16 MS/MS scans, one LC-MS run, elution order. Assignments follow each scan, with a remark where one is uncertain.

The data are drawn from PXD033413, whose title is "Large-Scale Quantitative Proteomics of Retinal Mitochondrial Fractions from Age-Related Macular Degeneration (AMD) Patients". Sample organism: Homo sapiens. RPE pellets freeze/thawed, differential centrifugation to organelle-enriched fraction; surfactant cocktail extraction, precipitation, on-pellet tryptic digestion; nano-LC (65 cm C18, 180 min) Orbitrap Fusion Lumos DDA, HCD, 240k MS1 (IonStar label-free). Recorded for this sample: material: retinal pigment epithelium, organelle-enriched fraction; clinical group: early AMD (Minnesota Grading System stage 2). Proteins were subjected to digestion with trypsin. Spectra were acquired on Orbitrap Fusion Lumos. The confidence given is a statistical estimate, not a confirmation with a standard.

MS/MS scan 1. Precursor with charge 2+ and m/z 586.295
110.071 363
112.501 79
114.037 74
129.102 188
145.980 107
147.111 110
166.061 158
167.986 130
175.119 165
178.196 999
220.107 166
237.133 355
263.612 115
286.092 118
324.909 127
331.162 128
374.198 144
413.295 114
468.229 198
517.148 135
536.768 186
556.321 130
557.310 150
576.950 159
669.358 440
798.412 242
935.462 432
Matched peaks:
mz,ion
147.111,y(1)
331.162,y(3)
669.358,y(6)
798.412,y(7)
935.462,y(8)
468.229,y(8)^2
536.768,y(9)^2
237.133,b(2)
374.198,b(3)
129.102,y(1)-H2O
110.071,H immonium
Match: VHHEPQLSD[-18.0106]K (confidence 70%); alternatively VHHEPQLS[-18.0106]DK (confidence 20%)

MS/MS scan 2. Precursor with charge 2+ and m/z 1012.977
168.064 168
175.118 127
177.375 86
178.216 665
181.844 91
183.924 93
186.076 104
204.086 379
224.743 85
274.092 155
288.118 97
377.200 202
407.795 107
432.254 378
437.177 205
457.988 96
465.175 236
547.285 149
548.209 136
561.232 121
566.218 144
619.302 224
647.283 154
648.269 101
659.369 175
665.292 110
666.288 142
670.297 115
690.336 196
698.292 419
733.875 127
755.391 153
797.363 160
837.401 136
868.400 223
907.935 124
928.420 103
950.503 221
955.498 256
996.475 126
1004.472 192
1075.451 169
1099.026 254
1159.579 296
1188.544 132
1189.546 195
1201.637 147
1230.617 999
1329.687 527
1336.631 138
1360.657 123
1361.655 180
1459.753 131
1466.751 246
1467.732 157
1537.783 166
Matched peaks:
mz,ion
377.200,y(3)
619.302,y(5)
690.336,y(6)
837.401,y(7)
950.503,y(8)
1360.657,y(11)
1459.753,y(12)
465.175,b(4)
566.218,b(5)
665.292,b(6)
1075.451,b(9)
1188.544,b(10)
548.209,b(5)-H2O
647.283,b(6)-H2O
437.177,a(4)
1004.472,precursor-NH3^2
1361.655,y(11) M+1
Match: PDDHTVC[+57.0215]HLLFANQTEK (confidence 99%)

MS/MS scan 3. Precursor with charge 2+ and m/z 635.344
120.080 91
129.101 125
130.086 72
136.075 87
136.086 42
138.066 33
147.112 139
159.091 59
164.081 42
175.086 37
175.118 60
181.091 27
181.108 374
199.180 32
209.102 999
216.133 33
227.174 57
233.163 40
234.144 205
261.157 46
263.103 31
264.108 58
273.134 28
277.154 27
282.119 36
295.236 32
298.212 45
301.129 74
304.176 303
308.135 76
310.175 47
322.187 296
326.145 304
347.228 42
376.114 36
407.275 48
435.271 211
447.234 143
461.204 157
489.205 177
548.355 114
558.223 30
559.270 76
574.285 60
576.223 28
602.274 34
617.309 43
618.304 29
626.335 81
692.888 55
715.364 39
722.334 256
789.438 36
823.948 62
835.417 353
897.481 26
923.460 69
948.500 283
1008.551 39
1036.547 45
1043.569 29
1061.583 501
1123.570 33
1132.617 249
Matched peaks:
mz,ion
147.112,y(1)
234.144,y(2)
347.228,y(3)
559.270,y(5)
722.334,y(6)
835.417,y(7)
948.500,y(8)
1061.583,y(9)
1132.617,y(10)
209.102,b(2)
322.187,b(3)
435.271,b(4)
548.355,b(5)
923.460,b(8)
1036.547,b(9)
1123.570,b(10)
129.101,y(1)-H2O
130.086,y(1)-NH3
216.133,y(2)-H2O
1043.569,y(9)-H2O
304.176,b(3)-H2O
181.108,a(2)
407.275,a(4)
1008.551,a(9)
626.335,precursor-H2O^2
199.180,internal LI-CO
227.174,internal LI
277.154,internal IY
298.212,internal ALI
376.114,internal YD[-18.0106]D
136.075,Y immonium
Match: HALIIYD[-18.0106]DLSK (confidence 45%); alternatively HALIIYDD[-18.0106]LSK (confidence 45%)

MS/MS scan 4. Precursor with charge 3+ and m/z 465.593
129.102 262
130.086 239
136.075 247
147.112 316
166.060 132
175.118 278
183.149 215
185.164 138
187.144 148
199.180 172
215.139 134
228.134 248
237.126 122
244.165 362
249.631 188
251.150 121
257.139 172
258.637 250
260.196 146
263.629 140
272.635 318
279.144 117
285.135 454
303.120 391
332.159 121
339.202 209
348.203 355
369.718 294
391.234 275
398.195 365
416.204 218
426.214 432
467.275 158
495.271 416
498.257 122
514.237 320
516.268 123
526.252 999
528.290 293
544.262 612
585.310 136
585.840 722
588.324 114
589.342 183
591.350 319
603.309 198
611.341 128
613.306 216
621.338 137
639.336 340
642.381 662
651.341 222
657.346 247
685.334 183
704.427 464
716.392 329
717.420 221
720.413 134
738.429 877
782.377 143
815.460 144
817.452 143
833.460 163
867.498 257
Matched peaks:
mz,ion
147.112,y(1)
244.165,y(2)
391.234,y(3)
528.290,y(4)
738.429,y(6)
369.718,y(6)^2
166.060,b(1)
303.120,b(2)
416.204,b(3)
544.262,b(4)
272.635,b(4)^2
657.346,b(5)
129.102,y(1)-H2O
130.086,y(1)-NH3
398.195,b(3)-H2O
526.252,b(4)-H2O
263.629,b(4)-H2O^2
639.336,b(5)-H2O
516.268,a(4)
339.202,internal QIP
348.203,internal PIH
495.271,internal PIHF
Match: [+27.9949]-HHLQIPIHFPK (confidence 85%); alternatively another sequence or form (confidence 15%)

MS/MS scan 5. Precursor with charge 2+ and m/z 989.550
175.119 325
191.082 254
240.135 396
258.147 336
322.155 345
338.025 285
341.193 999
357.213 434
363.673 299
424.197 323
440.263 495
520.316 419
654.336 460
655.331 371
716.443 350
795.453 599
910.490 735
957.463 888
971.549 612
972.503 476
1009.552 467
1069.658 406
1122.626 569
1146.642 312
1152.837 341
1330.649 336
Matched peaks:
mz,ion
341.193,y(3)
440.263,y(4)
795.453,y(8)
910.490,y(9)
1009.552,y(10)
1122.626,y(11)
258.147,b(2)
357.213,b(3)
240.135,b(2)-H2O
Match: EKVGDITILVN[+0.9840]NAAVVHGK (confidence 90%)

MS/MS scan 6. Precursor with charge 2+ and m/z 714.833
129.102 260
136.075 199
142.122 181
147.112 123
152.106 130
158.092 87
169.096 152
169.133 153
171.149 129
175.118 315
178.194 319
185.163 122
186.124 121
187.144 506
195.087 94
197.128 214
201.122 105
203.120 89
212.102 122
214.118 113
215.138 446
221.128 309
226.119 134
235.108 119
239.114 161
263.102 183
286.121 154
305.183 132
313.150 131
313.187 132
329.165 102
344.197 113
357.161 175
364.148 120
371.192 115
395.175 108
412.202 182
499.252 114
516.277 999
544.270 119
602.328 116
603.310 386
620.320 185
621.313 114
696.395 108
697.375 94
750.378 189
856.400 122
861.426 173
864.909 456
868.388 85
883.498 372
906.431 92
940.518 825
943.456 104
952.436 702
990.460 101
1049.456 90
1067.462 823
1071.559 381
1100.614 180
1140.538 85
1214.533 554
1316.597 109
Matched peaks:
mz,ion
147.112,y(1)
305.183,y(3)
516.277,y(5)
603.310,y(6)
750.378,y(7)
952.436,y(9)
1067.462,y(10)
1214.533,y(11)
215.138,b(2)
129.102,y(1)-H2O
186.124,y(2)-H2O
499.252,y(5)-NH3
1049.456,y(10)-H2O
197.128,b(2)-H2O
344.197,b(3)-H2O
187.144,a(2)
313.150,internal PNT
364.148,internal TFD
Match: LTFDS[+27.9949]SFSPNTGK (confidence 45%); alternatively LTFDSS[+27.9949]FSPNTGK (confidence 45%)

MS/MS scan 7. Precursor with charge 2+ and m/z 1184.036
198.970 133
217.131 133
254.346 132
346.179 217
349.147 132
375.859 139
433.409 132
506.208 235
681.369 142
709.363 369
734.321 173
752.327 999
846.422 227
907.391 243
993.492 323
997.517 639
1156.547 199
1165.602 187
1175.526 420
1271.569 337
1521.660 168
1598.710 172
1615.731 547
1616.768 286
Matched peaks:
mz,ion
752.327,y(6)
1521.660,y(12)
709.363,b(7)
846.422,b(8)
993.492,b(9)
1156.547,b(10)
1271.569,b(11)
1615.731,b(14)
734.321,y(6)-H2O
1598.710,b(14)-NH3
681.369,a(7)
1175.526,precursor-NH3^2
506.208,internal PFTC[+57.0215]
Match: GVSLTNHHFYDESKPFTC[+57.0215]LD (confidence 90%)

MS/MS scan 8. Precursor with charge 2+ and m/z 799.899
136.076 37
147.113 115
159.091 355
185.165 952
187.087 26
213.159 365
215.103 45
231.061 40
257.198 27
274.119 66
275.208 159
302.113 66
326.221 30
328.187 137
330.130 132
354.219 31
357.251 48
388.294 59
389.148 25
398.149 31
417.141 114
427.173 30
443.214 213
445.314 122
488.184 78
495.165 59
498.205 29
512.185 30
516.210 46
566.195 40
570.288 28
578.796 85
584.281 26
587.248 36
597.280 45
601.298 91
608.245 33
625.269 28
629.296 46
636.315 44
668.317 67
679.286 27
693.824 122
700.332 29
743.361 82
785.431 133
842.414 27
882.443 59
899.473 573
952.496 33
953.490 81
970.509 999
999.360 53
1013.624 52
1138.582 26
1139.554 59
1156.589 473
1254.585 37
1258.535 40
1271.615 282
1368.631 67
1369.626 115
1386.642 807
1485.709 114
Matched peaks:
mz,ion
147.113,y(1)
275.208,y(2)
388.294,y(3)
445.314,y(4)
785.431,y(7)
899.473,y(8)
970.509,y(9)
1156.589,y(10)
578.796,y(10)^2
1271.615,y(11)
636.315,y(11)^2
1386.642,y(12)
693.824,y(12)^2
1485.709,y(13)
743.361,y(13)^2
213.159,b(2)
328.187,b(3)
443.214,b(4)
629.296,b(5)
700.332,b(6)
257.198,y(2)-H2O
882.443,y(8)-NH3
952.496,y(9)-H2O
953.490,y(9)-NH3
1138.582,y(10)-H2O
1139.554,y(10)-NH3
570.288,y(10)-NH3^2
1254.585,y(11)-NH3
1368.631,y(12)-H2O
1369.626,y(12)-NH3
185.165,a(2)
601.298,a(5)
215.103,internal VD
231.061,internal DD
274.119,internal DW-CO
302.113,internal DW
330.130,internal VDD
398.149,internal D[-18.0106]GWG
417.141,internal DDW
516.210,internal VDDW
159.091,W immonium
Match: IVDDWAND[-18.0106]GWGLKK (confidence 85%); alternatively another sequence or form (confidence 15%)

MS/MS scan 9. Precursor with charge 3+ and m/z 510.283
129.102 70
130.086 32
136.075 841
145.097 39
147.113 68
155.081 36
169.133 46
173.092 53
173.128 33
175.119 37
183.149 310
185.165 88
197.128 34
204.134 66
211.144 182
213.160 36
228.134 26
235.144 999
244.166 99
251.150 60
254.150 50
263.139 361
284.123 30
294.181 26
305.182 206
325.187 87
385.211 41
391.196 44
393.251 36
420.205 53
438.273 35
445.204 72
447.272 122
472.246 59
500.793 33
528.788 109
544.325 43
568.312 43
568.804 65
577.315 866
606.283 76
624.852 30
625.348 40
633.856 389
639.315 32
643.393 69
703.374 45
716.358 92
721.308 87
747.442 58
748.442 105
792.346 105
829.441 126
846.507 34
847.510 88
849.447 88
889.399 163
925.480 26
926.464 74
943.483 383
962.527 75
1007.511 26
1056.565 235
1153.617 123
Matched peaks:
mz,ion
147.113,y(1)
204.134,y(2)
305.182,y(3)
420.205,y(4)
716.358,y(7)
829.441,y(8)
943.483,y(9)
472.246,y(9)^2
1056.565,y(10)
528.788,y(10)^2
1153.617,y(11)
577.315,y(11)^2
385.211,y(11)^3
633.856,y(12)^2
263.139,b(2)
129.102,y(1)-H2O
130.086,y(1)-NH3
925.480,y(9)-H2O
926.464,y(9)-NH3
568.312,y(11)-H2O^2
568.804,y(11)-NH3^2
624.852,y(12)-H2O^2
625.348,y(12)-NH3^2
235.144,a(2)
183.149,internal LP-CO
185.165,internal VL-CO
211.144,internal LP
213.160,internal VL
228.134,internal LN
325.187,internal PLN
438.273,internal LPLN
136.075,Y immonium
Match: YVLPLNID[-18.0106]KADTGK (confidence 75%); alternatively YVLPLNIDKAD[-18.0106]TGK (confidence 10%); alternatively another sequence or form (confidence 15%)

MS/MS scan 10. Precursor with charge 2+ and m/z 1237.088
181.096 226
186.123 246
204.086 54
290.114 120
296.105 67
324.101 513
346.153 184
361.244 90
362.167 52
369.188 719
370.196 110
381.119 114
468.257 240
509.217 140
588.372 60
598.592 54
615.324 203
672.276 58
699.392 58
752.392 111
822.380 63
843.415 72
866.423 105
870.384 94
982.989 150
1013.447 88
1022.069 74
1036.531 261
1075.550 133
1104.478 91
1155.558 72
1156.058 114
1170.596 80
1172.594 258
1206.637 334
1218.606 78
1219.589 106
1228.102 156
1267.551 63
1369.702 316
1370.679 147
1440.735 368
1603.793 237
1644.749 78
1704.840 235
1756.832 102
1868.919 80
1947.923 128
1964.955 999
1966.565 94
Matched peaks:
mz,ion
369.188,y(3)
468.257,y(4)
615.324,y(5)
752.392,y(6)
866.423,y(7)
1036.531,y(9)
1206.637,y(11)
1369.702,y(12)
1440.735,y(13)
1603.793,y(14)
1704.840,y(15)
1964.955,y(17)
982.989,y(17)^2
1075.550,y(19)^2
1155.558,y(20)^2
324.101,b(2)
381.119,b(3)
509.217,b(4)
870.384,b(7)
1104.478,b(9)
1267.551,b(10)
1947.923,y(17)-NH3
296.105,a(2)
1228.102,precursor-H2O^2
186.123,internal GK
346.153,internal C[+57.0215]GK
1156.058,y(20)^2 M+1
Match: YC[+57.0215]GKPYTYAYGLGLNHFVPD[-18.0106]R (confidence 80%); alternatively another sequence or form (confidence 20%)

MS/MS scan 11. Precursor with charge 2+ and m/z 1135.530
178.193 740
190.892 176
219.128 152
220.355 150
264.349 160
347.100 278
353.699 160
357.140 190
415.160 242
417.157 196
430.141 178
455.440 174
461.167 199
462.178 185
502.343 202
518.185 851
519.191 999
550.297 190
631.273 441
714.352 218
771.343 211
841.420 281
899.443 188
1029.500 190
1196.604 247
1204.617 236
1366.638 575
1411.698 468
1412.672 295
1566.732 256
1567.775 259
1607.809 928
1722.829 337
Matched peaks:
mz,ion
550.297,y(4)
841.420,y(6)
1196.604,y(9)
1411.698,y(11)
1607.809,y(13)
1722.829,y(14)
347.100,b(3)
430.141,b(4)-H2O
Match: DAC[+57.0215]TVDPVTNQNLQYFLDR selected as M+1 (confidence 90%)

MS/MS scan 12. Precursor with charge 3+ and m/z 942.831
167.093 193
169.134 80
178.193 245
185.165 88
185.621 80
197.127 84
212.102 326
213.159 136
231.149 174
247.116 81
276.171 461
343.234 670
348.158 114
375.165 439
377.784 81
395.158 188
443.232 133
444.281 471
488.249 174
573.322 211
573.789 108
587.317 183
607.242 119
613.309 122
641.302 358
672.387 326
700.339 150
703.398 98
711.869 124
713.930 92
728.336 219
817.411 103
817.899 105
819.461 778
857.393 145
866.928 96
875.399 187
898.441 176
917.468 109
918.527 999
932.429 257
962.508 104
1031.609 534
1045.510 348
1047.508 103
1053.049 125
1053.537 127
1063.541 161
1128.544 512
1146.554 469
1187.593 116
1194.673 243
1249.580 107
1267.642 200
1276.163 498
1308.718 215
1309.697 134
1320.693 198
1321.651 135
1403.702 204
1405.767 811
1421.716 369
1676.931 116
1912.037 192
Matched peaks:
mz,ion
343.234,y(3)
444.281,y(4)
573.322,y(5)
672.387,y(6)
819.461,y(7)
918.527,y(8)
1031.609,y(9)
1194.673,y(10)
1308.718,y(11)
1405.767,y(12)
1676.931,y(15)
1053.049,y(18)^2
1276.163,y(22)^2
276.171,b(2)
1421.716,b(12)
898.441,b(15)^2
1267.642,y(22)-NH3^2
443.232,b(4)-NH3
1403.702,b(12)-H2O
169.134,internal PV-CO
185.165,internal IV-CO
197.127,internal PV
212.102,internal PN
213.159,internal IV
375.165,internal PNY
488.249,internal PNYI
587.317,internal PNYIV
641.302,internal PSYVH[+57.0215]
728.336,internal PSYVH[+57.0215]S
Match: FKPSYVH[+57.0215]SFGLTPNYIVFVETPVK (confidence 70%); alternatively another sequence or form (confidence 30%)

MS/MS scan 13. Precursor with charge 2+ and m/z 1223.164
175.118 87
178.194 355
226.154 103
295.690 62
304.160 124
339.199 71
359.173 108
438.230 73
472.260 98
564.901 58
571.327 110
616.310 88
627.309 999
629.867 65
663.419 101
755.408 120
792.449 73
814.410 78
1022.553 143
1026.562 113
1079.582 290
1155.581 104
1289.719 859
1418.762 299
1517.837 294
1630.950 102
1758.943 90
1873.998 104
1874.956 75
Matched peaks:
mz,ion
175.118,y(1)
304.160,y(2)
814.410,y(6)
1418.762,y(12)
1517.837,y(13)
1026.562,b(10)
1630.950,b(16)
Match: ARAPLPSAYVPPLSLPPC[+57.0215]PRER selected as M+1 (confidence 60%); alternatively another sequence or form (confidence 40%)

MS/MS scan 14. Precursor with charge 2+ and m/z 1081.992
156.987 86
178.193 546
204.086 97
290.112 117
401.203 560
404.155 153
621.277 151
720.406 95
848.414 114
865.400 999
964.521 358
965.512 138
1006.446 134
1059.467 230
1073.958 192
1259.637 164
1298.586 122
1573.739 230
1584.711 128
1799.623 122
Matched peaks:
mz,ion
621.277,y(6)
865.400,y(8)
1059.467,y(10)
1573.739,y(16)
290.112,b(2)
404.155,b(3)
1298.586,b(12)
Match: [+27.9949]-FNNWGGSLSLGHPFGATGC[+57.0215]R (confidence 40%); alternatively another sequence or form (confidence 60%)

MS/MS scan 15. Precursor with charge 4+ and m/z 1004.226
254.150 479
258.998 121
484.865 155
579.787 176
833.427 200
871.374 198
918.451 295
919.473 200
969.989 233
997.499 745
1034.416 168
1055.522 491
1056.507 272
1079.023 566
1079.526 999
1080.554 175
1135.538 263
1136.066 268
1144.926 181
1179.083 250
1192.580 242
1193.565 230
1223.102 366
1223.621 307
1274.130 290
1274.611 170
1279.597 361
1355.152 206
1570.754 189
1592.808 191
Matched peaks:
mz,ion
918.451,y(9)
1055.522,y(10)
1192.580,y(11)
1279.597,y(12)
1592.808,y(15)
997.499,y(19)^2
1079.023,y(20)^2
1179.083,y(22)^2
1570.754,y(29)^2
1193.565,y(33)^3
579.787,b(11)^2
254.150,b(3)-H2O
1079.526,y(20)^2 M+1
Match: ASLYLSTHNGNM[+15.9949]YTSSLYGC[+57.0215]LASLLSHHSAQELAGSR selected as M+1 (confidence 85%); alternatively another sequence or form (confidence 15%)

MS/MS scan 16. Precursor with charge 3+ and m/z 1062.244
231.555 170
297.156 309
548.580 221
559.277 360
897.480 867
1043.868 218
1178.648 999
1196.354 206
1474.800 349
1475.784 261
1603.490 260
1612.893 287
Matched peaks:
mz,ion
559.277,y(5)
897.480,y(8)
1178.648,y(11)
1474.800,y(14)
297.156,internal QPA
Match: RIINLGPVM[+15.9949]LISEEQPAQPALPIQPEGTR selected as M+1 (confidence 55%); alternatively another sequence or form (confidence 45%)